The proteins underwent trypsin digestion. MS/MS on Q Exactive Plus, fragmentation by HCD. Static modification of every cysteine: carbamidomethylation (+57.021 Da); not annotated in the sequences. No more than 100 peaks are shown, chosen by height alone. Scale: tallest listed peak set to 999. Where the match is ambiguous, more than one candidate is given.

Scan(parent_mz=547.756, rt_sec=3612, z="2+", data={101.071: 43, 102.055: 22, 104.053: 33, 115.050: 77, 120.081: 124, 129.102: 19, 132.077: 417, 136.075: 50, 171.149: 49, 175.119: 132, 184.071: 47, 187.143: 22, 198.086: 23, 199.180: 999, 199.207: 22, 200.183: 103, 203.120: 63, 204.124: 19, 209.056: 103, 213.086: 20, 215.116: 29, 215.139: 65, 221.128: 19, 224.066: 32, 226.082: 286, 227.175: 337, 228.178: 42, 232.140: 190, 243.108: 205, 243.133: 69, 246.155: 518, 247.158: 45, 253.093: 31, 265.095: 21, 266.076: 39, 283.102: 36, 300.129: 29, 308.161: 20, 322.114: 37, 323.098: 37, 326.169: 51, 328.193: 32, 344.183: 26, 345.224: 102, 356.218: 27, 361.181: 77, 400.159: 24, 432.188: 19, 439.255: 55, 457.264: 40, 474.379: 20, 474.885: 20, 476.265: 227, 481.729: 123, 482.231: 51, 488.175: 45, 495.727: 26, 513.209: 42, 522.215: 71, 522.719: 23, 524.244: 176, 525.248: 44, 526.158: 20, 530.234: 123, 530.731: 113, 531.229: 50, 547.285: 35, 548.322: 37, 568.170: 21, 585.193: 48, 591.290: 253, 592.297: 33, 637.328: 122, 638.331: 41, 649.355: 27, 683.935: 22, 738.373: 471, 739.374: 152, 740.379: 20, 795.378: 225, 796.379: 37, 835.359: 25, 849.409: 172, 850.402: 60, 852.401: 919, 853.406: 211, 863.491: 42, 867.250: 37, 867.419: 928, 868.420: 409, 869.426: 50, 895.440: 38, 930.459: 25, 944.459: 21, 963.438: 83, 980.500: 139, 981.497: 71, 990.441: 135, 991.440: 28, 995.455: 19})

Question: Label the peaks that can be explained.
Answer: 175.119 = y1 | 232.140 = y2 | 345.224 = y3 | 476.265 = y4 | 591.290 = y5 | 795.378 = y7 | 852.401 = y8 | 243.108 = b2 | 300.129 = b3 | 328.193 = y3-NH3 | 963.438 = y9-NH3 | 481.729 = y9-H2O²⁺ | 226.082 = b2-NH3 | 283.102 = b3-NH3 | 215.116 = a2 | 101.071 = imm Q | 104.053 = imm M | 120.081 = imm F | 482.231 = y9-H2O²⁺ M+1 | 592.297 = y5 M+1 | 796.379 = y7 M+1 | 853.406 = y8 M+1

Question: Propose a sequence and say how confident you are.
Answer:
1. NQGGFDMLGR (very high)

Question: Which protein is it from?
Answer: Probable ATP-dependent 6-phosphofructokinase (AXG93_2528s1340, A0A176WNN5), residues 150 to 159.

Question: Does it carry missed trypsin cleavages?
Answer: No site was missed.

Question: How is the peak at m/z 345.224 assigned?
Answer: The ion at m/z 345.224 is y3, corresponding to the last 3 residues (LGR), charge 1+.